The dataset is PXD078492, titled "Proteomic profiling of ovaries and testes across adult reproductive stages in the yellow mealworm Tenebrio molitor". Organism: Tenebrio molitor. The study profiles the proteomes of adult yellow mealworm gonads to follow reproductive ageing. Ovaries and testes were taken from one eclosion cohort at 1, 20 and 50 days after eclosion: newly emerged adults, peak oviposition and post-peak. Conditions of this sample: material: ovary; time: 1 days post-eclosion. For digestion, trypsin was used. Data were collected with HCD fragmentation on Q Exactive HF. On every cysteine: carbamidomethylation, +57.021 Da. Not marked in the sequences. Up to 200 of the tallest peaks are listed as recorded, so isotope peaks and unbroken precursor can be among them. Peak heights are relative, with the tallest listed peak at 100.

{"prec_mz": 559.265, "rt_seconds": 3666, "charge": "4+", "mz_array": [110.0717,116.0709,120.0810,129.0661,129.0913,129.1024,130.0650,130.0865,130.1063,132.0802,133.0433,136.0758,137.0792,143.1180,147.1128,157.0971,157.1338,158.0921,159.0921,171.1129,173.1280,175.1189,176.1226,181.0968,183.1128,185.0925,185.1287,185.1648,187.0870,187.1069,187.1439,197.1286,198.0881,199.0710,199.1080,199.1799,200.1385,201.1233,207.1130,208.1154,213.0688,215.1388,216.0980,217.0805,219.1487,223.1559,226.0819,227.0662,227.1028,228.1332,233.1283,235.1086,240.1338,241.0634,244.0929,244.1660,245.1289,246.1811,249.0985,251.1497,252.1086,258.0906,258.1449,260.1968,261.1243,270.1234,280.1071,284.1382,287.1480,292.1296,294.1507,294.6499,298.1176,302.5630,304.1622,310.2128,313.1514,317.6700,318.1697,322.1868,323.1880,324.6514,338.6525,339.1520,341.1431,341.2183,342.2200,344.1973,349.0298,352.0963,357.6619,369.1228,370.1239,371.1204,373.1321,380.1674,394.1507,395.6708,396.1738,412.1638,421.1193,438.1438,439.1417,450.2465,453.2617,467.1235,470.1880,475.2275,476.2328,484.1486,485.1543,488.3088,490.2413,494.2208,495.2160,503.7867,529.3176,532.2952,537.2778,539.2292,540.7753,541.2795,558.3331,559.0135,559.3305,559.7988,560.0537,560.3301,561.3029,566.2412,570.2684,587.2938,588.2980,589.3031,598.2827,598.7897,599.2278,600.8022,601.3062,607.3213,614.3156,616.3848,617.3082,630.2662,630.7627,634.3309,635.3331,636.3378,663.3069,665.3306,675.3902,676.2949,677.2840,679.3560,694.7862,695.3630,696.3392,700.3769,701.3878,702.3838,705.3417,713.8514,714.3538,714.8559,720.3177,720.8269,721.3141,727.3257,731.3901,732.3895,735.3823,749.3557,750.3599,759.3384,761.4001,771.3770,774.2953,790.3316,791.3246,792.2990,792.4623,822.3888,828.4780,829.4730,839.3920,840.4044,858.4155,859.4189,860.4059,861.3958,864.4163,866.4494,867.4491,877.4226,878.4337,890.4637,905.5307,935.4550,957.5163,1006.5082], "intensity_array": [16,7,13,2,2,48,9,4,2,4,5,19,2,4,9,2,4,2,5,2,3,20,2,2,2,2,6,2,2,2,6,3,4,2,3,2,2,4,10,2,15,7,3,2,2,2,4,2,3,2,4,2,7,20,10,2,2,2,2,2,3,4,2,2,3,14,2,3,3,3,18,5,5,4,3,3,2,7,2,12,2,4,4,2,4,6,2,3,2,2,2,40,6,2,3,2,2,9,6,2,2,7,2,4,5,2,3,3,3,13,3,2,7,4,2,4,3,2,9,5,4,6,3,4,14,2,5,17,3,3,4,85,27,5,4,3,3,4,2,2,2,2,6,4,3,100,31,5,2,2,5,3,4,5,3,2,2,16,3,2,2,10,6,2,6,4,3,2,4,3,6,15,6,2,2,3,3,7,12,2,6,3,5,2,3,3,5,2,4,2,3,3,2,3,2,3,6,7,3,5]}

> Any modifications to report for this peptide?
No reportable modification.

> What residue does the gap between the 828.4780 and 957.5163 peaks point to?
Gap 129.0383: glutamate (E), residue mass 129.0426.

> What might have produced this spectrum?
QWNQHNPENEEKIPWER [99%]

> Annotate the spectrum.
- H immonium, 110.07
- y1-17, 158.09
- W immonium, 159.09
- y1, 175.12
- y1 isotope, 176.12
- a2, 287.15
- y4^2, 294.15
- y4^2 isotope, 294.65
- b2-17, 298.12
- y2, 304.16
- b5-18^2, 338.65
- b5-18^2 isotope, 339.15
- internal-NPE, 341.14
- internal-NQH, 380.17
- b6-18^2, 395.67
- b6-18^2 isotope, 396.17
- b3-17, 412.16
- internal-PENE, 470.19
- y11^3, 476.23
- y3, 490.24
- y4-17, 570.27
- y4, 587.29
- y4 isotope, 588.30
- y4 2nd isotope, 589.30
- internal-PENEE, 599.23
- y9^2, 600.80
- y9^2 isotope, 601.31
- b10-18^2, 630.27
- b10-18^2 isotope, 630.76
- y10^2, 665.33
- b5-18, 676.29
- b5-17, 677.28
- b11-18^2, 694.79
- y5, 700.38
- y11-17^2, 705.34
- y11^2, 713.85
- y11^2 isotope, 714.35
- y11^2 2nd isotope, 714.86
- internal-PENEEK, 727.33
- b6-18, 790.33
- b6-17, 791.32
- y6, 828.48
- y7, 957.52

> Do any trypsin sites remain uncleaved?
Total missed: 1 (after K12).

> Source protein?
Reticulocalbin-3 (GEV33_013324, A0A8J6L2S1), residues 186 to 202.